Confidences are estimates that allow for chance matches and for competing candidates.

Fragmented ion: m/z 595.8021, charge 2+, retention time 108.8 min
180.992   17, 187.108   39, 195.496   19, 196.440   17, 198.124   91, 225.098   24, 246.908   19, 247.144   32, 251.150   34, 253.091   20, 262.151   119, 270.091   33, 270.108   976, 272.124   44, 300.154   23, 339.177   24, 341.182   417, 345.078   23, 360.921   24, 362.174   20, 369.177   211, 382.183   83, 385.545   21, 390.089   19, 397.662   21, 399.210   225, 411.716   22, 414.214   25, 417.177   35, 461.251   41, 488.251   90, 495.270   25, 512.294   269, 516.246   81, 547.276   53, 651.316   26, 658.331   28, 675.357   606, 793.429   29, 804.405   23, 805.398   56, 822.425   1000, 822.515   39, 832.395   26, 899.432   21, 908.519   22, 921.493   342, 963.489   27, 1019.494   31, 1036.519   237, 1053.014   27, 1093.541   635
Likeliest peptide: EWTVGEWRK (likely, 75%); or none of these (long shot, 25%)
Neutral mass: 1189.590 Da
Annotation: 675.36 y(5), 488.25 a(4), 516.25 b(4), 417.18 b(3), 658.33 y(5)-NH3

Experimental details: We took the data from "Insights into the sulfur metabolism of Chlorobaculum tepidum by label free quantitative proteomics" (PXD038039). In terms of species, the sample is from Chlorobaculum tepidum TLS. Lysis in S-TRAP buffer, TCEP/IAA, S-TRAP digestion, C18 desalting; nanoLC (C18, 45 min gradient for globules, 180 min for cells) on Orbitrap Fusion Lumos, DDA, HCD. Sample conditions: material: whole cell lysate; time: 40 hours post incubation. The protease here was trypsin. Dissociation method: HCD.